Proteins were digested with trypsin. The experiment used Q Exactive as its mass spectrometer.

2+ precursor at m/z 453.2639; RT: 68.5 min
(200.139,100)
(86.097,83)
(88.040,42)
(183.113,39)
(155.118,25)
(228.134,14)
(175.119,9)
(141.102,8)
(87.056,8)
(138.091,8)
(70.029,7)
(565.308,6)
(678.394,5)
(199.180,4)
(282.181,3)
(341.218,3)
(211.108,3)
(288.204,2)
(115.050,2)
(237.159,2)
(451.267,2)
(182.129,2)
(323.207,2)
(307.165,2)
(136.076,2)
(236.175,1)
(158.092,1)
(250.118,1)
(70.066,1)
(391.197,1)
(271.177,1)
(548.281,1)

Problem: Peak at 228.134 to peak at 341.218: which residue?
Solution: Peak-to-peak difference 113.084; matches leucine or isoleucine (L/I), residue mass 113.084.

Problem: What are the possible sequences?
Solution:
1) NLLNYLR, 0.99

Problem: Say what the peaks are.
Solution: 175.119: y1, 288.204: y2, 451.267: y3, 565.308: y4, 678.394: y5, 228.134: b2, 341.218: b3, 158.092: y1-NH3, 271.177: y2-NH3, 548.281: y4-NH3, 211.108: b2-NH3, 323.207: b3-H2O, 87.056: a1, 200.139: a2, 391.197: internal LNY, 86.097: imm L/I, 136.076: imm Y

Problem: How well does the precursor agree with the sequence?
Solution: Referenced to the computed m/z of 453.2638, the error is +0.2 ppm.

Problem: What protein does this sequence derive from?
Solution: Small ribosomal subunit protein uS15 (rpsO, A0A0B6ATB6), residues 65 to 71.